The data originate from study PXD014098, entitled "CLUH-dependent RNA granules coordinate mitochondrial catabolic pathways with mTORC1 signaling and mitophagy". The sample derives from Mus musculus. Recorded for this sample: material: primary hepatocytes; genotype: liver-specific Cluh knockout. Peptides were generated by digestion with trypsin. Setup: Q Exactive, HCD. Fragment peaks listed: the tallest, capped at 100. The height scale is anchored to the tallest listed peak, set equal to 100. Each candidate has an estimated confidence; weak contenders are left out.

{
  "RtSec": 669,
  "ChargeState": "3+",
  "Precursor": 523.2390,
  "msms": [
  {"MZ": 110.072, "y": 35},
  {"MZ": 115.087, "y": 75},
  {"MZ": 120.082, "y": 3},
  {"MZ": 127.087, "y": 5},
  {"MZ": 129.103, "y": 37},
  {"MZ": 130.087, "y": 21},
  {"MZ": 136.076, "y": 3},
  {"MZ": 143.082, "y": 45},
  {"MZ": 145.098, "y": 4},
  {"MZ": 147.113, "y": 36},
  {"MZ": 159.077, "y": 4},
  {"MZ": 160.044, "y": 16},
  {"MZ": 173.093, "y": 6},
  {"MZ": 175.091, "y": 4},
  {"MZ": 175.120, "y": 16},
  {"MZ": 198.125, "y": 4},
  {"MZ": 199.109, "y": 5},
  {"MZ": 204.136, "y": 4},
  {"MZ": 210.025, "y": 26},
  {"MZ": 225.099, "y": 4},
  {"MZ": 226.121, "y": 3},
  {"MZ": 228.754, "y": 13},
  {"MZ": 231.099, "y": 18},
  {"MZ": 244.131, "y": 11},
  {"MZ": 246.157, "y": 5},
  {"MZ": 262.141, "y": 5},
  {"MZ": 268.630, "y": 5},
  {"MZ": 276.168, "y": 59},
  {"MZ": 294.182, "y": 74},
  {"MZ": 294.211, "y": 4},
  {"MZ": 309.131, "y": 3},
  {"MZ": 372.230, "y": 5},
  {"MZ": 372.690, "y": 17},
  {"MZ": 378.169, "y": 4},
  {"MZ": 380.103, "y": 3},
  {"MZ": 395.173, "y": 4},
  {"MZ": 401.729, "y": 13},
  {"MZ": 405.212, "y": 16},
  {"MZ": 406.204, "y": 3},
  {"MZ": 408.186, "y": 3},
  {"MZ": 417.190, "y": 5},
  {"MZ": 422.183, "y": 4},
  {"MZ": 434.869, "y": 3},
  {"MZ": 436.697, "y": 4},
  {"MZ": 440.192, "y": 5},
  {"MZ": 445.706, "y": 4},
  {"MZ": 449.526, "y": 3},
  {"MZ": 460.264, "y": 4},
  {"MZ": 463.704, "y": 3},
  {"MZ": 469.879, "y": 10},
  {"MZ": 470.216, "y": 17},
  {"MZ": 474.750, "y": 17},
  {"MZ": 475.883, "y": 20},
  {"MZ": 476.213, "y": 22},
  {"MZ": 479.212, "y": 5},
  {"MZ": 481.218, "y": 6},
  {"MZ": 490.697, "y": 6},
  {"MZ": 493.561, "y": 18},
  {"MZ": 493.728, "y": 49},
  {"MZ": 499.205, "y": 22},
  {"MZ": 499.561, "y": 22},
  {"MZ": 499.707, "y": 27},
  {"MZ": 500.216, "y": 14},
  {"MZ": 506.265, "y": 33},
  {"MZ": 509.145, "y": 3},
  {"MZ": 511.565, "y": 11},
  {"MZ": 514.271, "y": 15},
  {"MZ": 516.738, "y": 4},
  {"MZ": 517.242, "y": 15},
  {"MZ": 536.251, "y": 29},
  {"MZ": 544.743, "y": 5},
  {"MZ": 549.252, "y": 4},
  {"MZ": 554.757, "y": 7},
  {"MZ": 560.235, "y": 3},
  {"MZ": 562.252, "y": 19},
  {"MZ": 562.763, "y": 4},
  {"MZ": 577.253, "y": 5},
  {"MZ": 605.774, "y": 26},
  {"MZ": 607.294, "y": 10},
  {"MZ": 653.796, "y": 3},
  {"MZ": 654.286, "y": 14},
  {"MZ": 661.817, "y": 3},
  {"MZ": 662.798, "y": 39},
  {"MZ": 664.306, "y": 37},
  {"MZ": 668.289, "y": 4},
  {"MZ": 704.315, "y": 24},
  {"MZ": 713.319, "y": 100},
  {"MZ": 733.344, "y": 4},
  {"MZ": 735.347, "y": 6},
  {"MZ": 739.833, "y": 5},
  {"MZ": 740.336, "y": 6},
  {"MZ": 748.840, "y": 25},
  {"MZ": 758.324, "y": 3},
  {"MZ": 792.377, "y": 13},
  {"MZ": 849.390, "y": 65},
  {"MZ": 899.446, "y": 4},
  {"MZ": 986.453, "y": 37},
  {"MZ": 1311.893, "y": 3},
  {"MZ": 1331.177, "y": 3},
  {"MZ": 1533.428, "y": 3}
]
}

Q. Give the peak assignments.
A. y1 at 175.12, y2 at 276.17, y3 at 405.21, y4 at 536.25, y4²⁺ at 268.63, y5 at 607.29, y6 at 664.31, y7 at 735.35, y8 at 792.38, y9 at 849.39, y10 at 986.45, y10²⁺ at 493.73, y11²⁺ at 562.25, y12²⁺ at 605.77, y13²⁺ at 662.80, y14²⁺ at 713.32, y14³⁺ at 475.88, y15²⁺ at 748.84, y15³⁺ at 499.56, b2 at 143.08, b3 at 244.13, b9²⁺ at 417.19, b11²⁺ at 481.22, b12²⁺ at 516.74, y13-H2O²⁺ at 653.80, y13-NH3²⁺ at 654.29, y14-H2O²⁺ at 704.32, y15-H2O²⁺ at 739.83, y15-NH3²⁺ at 740.34, b3-H2O at 226.12, b8-H2O at 758.32, b9-H2O²⁺ at 408.19, a2 at 115.09, prec-H2O³⁺ at 517.24, int(AT-CO) at 145.10, int(AT) at 173.09, int(SH) at 225.10, int(ET) at 231.10, int(TNSH) at 440.19, immonium H at 110.07

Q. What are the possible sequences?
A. AATNSHHGGAGAMETR, 99%